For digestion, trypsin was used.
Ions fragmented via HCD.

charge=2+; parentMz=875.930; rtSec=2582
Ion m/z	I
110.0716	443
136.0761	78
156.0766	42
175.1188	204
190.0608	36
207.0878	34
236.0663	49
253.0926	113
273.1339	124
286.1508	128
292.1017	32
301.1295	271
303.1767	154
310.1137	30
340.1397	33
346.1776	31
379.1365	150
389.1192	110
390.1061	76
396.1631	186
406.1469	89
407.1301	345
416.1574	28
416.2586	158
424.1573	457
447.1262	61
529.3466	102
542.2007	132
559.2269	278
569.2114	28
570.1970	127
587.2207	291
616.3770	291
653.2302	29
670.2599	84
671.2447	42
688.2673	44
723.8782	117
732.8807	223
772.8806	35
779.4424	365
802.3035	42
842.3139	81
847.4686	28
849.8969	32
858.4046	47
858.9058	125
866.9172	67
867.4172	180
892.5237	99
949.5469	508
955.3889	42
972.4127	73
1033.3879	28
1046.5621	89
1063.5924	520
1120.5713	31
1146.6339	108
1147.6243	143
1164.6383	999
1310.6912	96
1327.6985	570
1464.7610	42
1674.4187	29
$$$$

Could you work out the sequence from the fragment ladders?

With m/z 875.930 and charge 2+, the precursor has a neutral mass of 1749.845 Da.

y series, C-terminal end first, starting from the mass of water plus a proton (19.018):
y1 175.1188: +156.1010 = R
y2 303.1767: +128.0579 = Q
y3 416.2586: +113.0819 = L/I
y4 529.3466: +113.0880 = L/I
y5 616.3770: +87.0304 = S
y6 779.4424: +163.0654 = Y
y7 892.5237: +113.0813 = L/I
y8 949.5469: +57.0232 = G
y9 1063.5924: +114.0455 = N
y10 1164.6383: +101.0459 = T
y11 1327.6985: +163.0602 = Y
y12 1464.7610: +137.0625 = H
The whole peptide (MH+) lies 286.09 above the last y ion, matching a gap of unknown composition

For the b series, read from the N-terminus and start from a proton (1.007):
b 424.1573: +423.1500 = a gap of unknown composition
b 587.2207: +163.0634 = Y
b 688.2673: +101.0466 = T
b 802.3035: +114.0362 = N
b 972.4127: +170.1092 = maybe A + V, or G + L/I; order not shown

Reading, N- to C-terminus: <gap 286.09>HYTNGLYSLLQR (unresolved stretches are given as masses). L = Leu or Ile.

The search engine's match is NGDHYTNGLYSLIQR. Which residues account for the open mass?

Gap 286.09 -> NGD (286.091)
Whole peptide: calculated 1749.843 Da, measured 1749.845.

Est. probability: 99%
Peak annotations:
110.0716 → imm(H)
136.0761 → imm(Y)
175.1188 → y1
253.0926 → DH internal
273.1339 → HY-28 internal
286.1508 → y2-17
301.1295 → HY internal
303.1767 → y2
310.1137 → GDH internal
396.1631 → a4
406.1469 → b4-18
407.1301 → b4-17
416.1574 → DHY internal
416.2586 → y3
424.1573 → b4
529.3466 → y4
559.2269 → a5
569.2114 → b5-18
570.1970 → b5-17
587.2207 → b5
616.3770 → y5
670.2599 → b6-18
671.2447 → b6-17
688.2673 → b6
723.8782 → y12-18^2+
732.8807 → y12^2+
779.4424 → y6
802.3035 → b7
842.3139 → b8-17
866.9172 → p-18^2+
867.4172 → p-17^2+
892.5237 → y7
949.5469 → y8
955.3889 → b9-17
972.4127 → b9
1046.5621 → y9-17
1063.5924 → y9
1146.6339 → y10-18
1147.6243 → y10-17
1164.6383 → y10
1327.6985 → y11
1464.7610 → y12